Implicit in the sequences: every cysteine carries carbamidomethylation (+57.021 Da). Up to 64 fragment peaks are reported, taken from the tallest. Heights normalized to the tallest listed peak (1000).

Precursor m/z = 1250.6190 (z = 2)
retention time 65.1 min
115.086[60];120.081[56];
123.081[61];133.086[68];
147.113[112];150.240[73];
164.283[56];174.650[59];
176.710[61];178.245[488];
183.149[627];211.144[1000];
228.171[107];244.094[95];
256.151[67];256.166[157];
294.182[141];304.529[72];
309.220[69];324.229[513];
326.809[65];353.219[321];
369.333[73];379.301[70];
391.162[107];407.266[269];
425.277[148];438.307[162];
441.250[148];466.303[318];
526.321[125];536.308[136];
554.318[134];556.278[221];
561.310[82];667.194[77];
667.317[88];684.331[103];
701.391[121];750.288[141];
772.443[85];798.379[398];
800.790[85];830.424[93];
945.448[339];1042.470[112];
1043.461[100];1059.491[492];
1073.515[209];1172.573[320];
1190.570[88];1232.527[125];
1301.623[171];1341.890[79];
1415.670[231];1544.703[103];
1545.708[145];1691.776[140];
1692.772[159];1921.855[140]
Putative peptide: AAIPLLTEFENEINFNQDFFK (near certain, 99%)
Mods: none | Formula: C117H170N26O35 | Monoisotopic mass: 2499.2322 Da | Intensity explained: 71% | Cleavages seen: 17 of 20 | Precursor neutral mass: 2499.223 Da | Residues whose order the peaks leave open: A1-I3, T7-E8
Fragment matches:
- 115.086: a2
- 120.081: Imm-F
- 147.113: y1
- 183.149: internal IP-CO
- 211.144: internal IP
- 228.171: a3
- 244.094: internal EN
- 256.166: b3
- 294.182: y2
- 324.229: internal IPL
- 353.219: b4
- 391.162: internal FEN
- 425.277: internal PLLT
- 438.307: a5
- 441.250: y3
- 466.303: b5
- 554.318: internal PLLTE
- 556.278: y4
- 684.331: y5
- 701.391: internal PLLTEF
- 798.379: y6
- 945.448: y7
- 1042.470: y8-NH3
- 1059.491: y8
- 1172.573: y9
- 1301.623: y10
- 1415.670: y11
- 1544.703: y12
- 1545.708: y12 M+1
- 1691.776: y13
- 1692.772: y13 M+1
- 1921.855: y15

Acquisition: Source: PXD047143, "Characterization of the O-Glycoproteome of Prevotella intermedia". The biological source of the sample is Prevotella intermedia ATCC 25611 = DSM 20706. Sample details: strain: ATCC 25611. Proteins were proteolysed with trypsin. The data come from Orbitrap Fusion Lumos.